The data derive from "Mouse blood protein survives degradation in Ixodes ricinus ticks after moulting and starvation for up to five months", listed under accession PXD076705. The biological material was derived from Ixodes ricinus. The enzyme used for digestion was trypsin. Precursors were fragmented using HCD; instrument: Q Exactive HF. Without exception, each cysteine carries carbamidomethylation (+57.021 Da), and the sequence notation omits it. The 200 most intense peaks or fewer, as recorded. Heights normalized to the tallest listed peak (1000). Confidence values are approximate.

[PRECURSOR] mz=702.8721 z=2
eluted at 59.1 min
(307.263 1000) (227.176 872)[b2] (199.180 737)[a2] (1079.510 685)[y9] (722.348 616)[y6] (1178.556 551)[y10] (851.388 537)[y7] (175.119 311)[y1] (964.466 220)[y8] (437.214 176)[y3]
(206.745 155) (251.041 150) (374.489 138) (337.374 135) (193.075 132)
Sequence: LLVDIEGLDFDR - very high
Modified residues: none
Elemental formula: C63H101N15O21
Monoisotopic mass: 1403.7296 Da
Mass error: +0.0 ppm
Intensity explained: 73%
Bond coverage: 7 of 11
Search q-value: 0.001
Neutral mass: 1403.730 Da
Order not shown by the fragments: G7-D9, F10-D11